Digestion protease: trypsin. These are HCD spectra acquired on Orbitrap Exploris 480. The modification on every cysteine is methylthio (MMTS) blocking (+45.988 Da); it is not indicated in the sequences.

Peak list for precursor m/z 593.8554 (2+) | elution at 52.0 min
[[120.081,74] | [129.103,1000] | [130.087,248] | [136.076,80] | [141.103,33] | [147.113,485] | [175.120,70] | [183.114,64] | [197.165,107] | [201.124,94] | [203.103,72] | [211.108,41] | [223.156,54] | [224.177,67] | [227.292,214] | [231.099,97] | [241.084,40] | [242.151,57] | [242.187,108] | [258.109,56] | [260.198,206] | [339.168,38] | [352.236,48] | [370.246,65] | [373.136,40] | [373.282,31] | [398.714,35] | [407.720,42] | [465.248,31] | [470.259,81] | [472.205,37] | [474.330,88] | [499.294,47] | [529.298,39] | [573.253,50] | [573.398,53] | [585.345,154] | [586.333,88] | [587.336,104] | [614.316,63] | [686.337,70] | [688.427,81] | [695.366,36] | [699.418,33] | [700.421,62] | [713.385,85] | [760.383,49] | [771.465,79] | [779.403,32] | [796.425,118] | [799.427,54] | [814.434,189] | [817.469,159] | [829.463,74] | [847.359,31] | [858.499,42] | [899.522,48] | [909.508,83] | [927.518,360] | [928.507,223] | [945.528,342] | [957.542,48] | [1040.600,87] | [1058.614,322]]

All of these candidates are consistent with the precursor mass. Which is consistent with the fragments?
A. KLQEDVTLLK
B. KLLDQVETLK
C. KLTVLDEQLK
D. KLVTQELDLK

A fits best. The b and y ion matches total 18 for A, 7 for B, 7 for C and 7 for D.

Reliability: very strong, 99%
Ions assigned: y1-H2O 129.10; y1-NH3 130.09; y1 147.11; internal VT-H2O 183.11; internal VT 201.12; b2-H2O 224.18; internal LQ 242.15; b2 242.19; internal QE 258.11; y2 260.20; b3-H2O 352.24; b3 370.25; internal QED 373.14; y3 373.28; b7-H2O^2 398.71; b7^2 407.72; internal QEDV 472.21; y4 474.33; b4 499.29; y5 573.40; precursor-NH3^2 585.35; b5 614.32; y6 688.43; b6 713.39; b7-H2O 796.43; b7 814.43; y7 817.47; a8 899.52; b8-H2O 909.51; b8 927.52; y8-NH3 928.51; y8 945.53; b9 1040.60; y9 1058.61